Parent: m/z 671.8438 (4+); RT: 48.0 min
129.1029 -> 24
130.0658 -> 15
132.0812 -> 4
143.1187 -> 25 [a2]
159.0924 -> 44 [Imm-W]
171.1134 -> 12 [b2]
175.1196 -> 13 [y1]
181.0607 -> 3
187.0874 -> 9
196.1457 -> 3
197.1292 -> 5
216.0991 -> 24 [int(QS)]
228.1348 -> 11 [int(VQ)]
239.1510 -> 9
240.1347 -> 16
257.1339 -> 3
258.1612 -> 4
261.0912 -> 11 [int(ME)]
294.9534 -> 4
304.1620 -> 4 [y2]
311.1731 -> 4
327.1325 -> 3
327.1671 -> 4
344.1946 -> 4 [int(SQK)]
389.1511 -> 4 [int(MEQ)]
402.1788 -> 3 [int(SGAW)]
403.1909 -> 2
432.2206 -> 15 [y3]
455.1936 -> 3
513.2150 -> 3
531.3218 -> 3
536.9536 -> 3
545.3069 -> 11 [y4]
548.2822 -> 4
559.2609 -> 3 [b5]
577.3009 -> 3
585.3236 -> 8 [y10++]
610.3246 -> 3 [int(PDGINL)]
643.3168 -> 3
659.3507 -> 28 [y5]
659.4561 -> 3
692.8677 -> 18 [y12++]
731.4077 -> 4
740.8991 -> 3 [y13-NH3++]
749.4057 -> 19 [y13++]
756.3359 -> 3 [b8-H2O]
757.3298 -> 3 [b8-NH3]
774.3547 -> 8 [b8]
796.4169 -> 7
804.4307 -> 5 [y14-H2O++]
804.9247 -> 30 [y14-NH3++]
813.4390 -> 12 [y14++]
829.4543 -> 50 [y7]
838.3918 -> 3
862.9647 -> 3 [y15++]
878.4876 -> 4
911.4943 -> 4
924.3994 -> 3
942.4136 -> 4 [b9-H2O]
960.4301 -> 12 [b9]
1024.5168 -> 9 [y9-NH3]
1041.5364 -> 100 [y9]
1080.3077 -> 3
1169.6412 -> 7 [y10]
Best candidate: AVMEQSGAWVQLSQKPDGINLQER, probability 0.99
PTMs: none
Monoisotopic mass: 2683.3388 Da
Error: +2.7 ppm
Intensity explained: 76%
Source protein: RNA-binding protein Nova-1 (NOVA1, P51513)
Location: 196-219
Species: Homo sapiens
Order taken from the database: A1-V2, M3-Q5, S6-A8, S13-Q14, P16-D17, G18-I19

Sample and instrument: In terms of species, the sample is from Homo sapiens. Protein cleavage by trypsin. Dissociation method: HCD.